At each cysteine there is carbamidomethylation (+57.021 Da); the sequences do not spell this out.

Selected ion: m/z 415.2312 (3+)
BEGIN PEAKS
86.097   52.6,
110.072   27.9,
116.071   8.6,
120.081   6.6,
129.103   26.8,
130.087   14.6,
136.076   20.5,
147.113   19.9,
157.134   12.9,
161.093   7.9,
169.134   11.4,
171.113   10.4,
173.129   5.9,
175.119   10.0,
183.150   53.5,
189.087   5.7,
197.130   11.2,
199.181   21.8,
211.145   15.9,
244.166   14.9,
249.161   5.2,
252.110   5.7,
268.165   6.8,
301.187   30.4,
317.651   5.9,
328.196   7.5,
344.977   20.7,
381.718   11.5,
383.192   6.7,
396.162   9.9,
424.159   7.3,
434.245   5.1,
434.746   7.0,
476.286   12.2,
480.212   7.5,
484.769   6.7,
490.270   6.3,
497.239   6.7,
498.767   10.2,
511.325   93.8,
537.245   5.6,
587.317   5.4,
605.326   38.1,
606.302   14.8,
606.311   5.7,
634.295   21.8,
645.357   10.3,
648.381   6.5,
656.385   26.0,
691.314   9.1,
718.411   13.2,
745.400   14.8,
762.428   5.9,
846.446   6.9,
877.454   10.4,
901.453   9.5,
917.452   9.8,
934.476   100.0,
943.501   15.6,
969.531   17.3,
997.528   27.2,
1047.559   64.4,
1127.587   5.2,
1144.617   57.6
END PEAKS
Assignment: VPLGDNHPLGPK (confidence 99%)
Modifications: none
Chemical formula: C56H90N16O16
Matched intensity: 65%
Cleavages seen: 10 of 11
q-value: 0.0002
Protein: guanosine-diphosphatase (SMACR_02571, A0A8S8ZS18)
Location: 373-384
Measured neutral mass: 1242.672 Da
Order not shown by the fragments: P8-L9
Annotated peaks: 934.476 (y(9)), 511.325 (y(5)), 1047.559 (y(10)), 1144.617 (y(11)), 183.150 (PL-CO internal), 86.097 (imm L/I), 301.187 (y(3)), 110.072 (imm H), 129.103 (y(1)-H2O), 634.295 (PLGDNH internal), 147.113 (y(1)), 211.145 (PL internal), 943.501 (b(9)), 244.166 (y(2)), 745.400 (y(7)-NH3), 130.087 (y(1)-NH3), 381.718 (y(7)^2), 169.134 (a(2)), 197.130 (b(2)), 171.113 (LG internal), 877.454 (y(8)), 917.452 (y(9)-NH3), 424.159 (GDNH internal), 268.165 (PLG internal), 497.239 (PLGDN internal), 383.192 (PLGD internal), 648.381 (y(6)), 762.428 (y(7)), 252.110 (NH internal), 1127.587 (y(11)-NH3)

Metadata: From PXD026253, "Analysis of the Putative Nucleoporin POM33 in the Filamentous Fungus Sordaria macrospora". The origin of the sample is Sordaria macrospora. Conditions of this sample: material: mycelium; medium: biomalt maize medium (BMM), liquid; time: 3 days growth; extract: anti-TagRFP-T pulldown, in-gel tryptic digest. Protein cleavage by trypsin. Instrument | Q Exactive HF. Fragments with a clear isotope pattern were recalculated as singly charged ions.